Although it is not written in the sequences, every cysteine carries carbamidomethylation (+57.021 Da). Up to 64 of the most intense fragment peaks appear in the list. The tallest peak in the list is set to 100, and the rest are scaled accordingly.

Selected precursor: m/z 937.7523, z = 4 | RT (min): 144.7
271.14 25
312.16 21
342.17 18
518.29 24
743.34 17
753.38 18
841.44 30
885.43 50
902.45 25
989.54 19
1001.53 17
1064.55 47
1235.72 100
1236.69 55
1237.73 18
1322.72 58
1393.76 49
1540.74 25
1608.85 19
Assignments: 271.14 [GVN internal], 342.17 [VNQ internal], 518.29 [y5], 841.44 [y8], 885.43 [b8-NH3], 902.45 [b8], 989.54 [y20^2+], 1001.53 [b9], 1235.72 [y12], 1322.72 [y13], 1393.76 [y14], 1608.85 [y16]
Assignment: LAENLDFVVETVVNQVGVNVNTASPALLSHVSGLNK [good, 90%]
Modifications: none | Elemental formula: C165H271N45O54 | Calculated monoisotopic mass: 3746.9843 Da | Error: -1.1 ppm | Share of listed intensity explained: 68% | Backbone bonds with an ion: 9 of 35 | Organism: Streptococcus mutans | Neutral mass: 3746.980 Da | Stretches of unproven order: L1-V8, E10-V16, G17-V20, N21-T22, P25-L28, S29-V31, S32-K36

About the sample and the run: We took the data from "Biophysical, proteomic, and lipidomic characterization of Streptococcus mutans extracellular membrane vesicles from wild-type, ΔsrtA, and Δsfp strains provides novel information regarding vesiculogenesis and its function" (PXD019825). Biological source: Streptococcus mutans serotype C. Sample conditions: material: cytoplasmic membrane; medium: Terleckyj defined medium; genotype: srtA deletion. Protein cleavage by trypsin. Data acquired on Q Exactive HF.